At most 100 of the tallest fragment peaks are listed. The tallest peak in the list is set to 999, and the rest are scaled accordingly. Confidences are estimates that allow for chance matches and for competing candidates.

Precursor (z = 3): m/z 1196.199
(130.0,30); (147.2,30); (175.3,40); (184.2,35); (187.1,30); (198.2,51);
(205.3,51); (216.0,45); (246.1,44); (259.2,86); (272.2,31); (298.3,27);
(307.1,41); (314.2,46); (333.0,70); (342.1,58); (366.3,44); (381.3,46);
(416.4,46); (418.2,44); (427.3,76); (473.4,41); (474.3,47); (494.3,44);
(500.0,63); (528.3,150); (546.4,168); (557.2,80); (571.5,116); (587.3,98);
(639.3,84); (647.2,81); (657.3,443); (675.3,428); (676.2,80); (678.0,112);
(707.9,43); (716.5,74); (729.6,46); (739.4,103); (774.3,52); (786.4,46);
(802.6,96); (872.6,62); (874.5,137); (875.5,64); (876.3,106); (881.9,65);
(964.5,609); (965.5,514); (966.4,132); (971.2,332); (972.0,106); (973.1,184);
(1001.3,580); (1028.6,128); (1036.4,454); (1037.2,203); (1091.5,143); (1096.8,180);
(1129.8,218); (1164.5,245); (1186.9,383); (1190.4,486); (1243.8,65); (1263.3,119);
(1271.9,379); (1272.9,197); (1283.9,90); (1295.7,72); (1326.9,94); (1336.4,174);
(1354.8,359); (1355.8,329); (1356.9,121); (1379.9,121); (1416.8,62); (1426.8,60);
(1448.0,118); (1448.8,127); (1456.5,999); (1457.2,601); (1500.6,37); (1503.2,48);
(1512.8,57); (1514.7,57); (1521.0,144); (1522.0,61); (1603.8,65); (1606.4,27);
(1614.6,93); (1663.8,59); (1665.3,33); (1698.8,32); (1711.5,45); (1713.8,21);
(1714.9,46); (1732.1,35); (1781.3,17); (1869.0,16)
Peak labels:
147.2 y1 +K
416.4 y4 +PTA
473.4 y5 +G
587.3 y6 +N
716.5 y7 +E
1603.8 y15
802.6 y15(2+)
973.1 y18(2+) +PED
1001.3 y19(2+) +G
1186.9 y23(2+)
1243.8 y24(2+) +L
1271.9 y25(2+) +G
1336.4 y26(2+) +Q
1379.9 y27(2+) +S
1456.5 y29(2+) +PG
1521.0 y30(2+) +E
1614.6 y32(2+) +GE
259.2 b4
546.4 b7 +TGE
675.3 b8 +E
1514.7 b17
1869.0 b21
1164.5 b25(2+)
1500.6 b31(2+)
1263.3 y25-18(2+)
184.2 b3-18
342.1 b5-18
528.3 b7-18
657.3 b8-18
647.2 a8
1448.0 y29-18(2+) or y29-17(2+)
1190.4 precursor-18(3+)
676.2 b8 iso1
Peptide call: SGGGTGEEPGSQGLNGEAGPEDSTRETPSQ(deam)ENGPTAK
How sure: unlikely, 30%
Could also be: SGGGTGEEPGSQGLN(deam)GEAGPEDSTRETPSQENGPTAK - unlikely, 15%; SGGGTGEEPGSQGLNGEAGPEDSTRETPSQENGPTAK via the M+1 peak - unlikely, 10%

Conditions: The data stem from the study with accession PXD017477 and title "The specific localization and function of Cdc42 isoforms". Sample: Homo sapiens. Recorded for this sample: strain: HEK; material: cell lysate; extract: GFP-Trap immunoprecipitation, on-bead trypsin/LysC digest; time: 2 days after transfection. The protein sample was treated with trypsin for digestion. For these measurements the instrument was Orbitrap Fusion and fragmentation was done by HCD. Fragment m/z values are accurate only to about 0.5.